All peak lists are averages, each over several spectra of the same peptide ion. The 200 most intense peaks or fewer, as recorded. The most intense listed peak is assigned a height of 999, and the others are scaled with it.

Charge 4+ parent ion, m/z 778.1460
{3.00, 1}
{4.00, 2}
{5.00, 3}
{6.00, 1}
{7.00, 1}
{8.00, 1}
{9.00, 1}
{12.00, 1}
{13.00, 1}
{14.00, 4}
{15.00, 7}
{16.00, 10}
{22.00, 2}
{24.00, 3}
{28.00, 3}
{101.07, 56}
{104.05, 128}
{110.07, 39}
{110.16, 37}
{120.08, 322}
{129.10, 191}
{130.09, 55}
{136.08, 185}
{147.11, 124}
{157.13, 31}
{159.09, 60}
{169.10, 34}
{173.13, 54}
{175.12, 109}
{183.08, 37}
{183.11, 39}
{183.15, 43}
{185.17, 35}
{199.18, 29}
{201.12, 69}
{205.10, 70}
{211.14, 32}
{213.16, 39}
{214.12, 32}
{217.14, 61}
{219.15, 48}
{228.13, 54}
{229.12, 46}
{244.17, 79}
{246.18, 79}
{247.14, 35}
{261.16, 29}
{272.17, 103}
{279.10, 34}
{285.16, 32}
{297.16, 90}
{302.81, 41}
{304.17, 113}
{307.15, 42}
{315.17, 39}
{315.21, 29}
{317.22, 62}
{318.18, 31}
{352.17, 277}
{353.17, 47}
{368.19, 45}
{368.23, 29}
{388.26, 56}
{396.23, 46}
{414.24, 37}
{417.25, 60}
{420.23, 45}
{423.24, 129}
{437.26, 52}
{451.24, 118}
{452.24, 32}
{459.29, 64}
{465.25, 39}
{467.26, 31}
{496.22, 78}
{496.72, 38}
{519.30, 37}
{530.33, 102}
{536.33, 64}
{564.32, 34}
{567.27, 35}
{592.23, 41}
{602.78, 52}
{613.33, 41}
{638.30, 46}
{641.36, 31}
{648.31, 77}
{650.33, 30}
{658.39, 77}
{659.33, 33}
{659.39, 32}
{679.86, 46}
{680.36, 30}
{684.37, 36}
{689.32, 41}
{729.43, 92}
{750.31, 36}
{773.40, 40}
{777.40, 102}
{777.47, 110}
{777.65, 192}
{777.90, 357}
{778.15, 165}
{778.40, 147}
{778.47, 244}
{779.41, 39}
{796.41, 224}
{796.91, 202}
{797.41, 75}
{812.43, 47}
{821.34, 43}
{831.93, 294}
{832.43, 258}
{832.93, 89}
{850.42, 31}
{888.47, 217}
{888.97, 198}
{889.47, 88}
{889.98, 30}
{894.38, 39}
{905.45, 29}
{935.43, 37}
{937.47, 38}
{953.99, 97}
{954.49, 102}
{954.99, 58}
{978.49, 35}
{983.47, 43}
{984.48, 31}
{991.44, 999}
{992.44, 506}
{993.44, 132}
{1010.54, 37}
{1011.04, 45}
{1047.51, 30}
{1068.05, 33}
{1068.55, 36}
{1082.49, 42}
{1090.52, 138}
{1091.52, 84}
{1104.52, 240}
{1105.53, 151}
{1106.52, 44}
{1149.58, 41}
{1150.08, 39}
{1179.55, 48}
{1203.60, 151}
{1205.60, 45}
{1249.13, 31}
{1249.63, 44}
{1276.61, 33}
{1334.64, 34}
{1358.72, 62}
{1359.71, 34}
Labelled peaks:
* 831.93 = y16++
* 832.43 = y16++ isotope
* 796.41 = y15++
* 888.47 = y17++
* 796.91 = y15++ isotope
* 888.97 = y17++ isotope
* 129.10 = y1-H2O
* 136.08 = Y immonium
* 778.15 = parent++++
* 1203.60 = b12
* 778.40 = parent++++ isotope
* 1090.52 = b11
* 104.05 = M immonium
* 147.11 = y1
* 530.33 = y6
* 954.49 = y18++ isotope
* 953.99 = y18++
* 729.43 = y8
* 297.16 = b4-H2O
* 832.93 = y16++ 2nd isotope
* 889.47 = y17++ 2nd isotope
* 1091.52 = b11 isotope
* 246.18 = y2
* 658.39 = y7
* 797.41 = y15++ 2nd isotope
* 459.29 = y5
* 317.22 = y3
* 954.99 = y18++ 2nd isotope
* 101.07 = a2
* 388.26 = y4
* 130.09 = y1-NH3
* 228.13 = b3
* 812.43 = b9
* 396.23 = b5-H2O
* 1011.04 = y19++ isotope
* 1249.63 = y23++ isotope
* 613.33 = b7
* 1149.58 = y21++
* 315.17 = b4
* 1150.08 = y21++ isotope
* 414.24 = b5
* 1010.54 = y19++
* 1068.55 = y20++ isotope
* 684.37 = b8
* 1334.64 = b13
* 1068.05 = y20++
* 659.39 = y7 isotope
* 285.16 = int. AAAA
* 214.12 = int. AAA
* 467.26 = b6-H2O
* 641.36 = y7-NH3
* 1249.13 = y23++
* 889.98 = y17++ 3rd isotope
Candidate sequences:
1. AGVSVAQAQYDLMLAGYRDEEIAQAAAAVK (very high, 99%)
Mods: none
Molecular formula: C135H217N37O45S
Monoisotopic mass: 3108.5550 Da

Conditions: Organism of origin: Escherichia coli. Peptides were fragmented with HCD.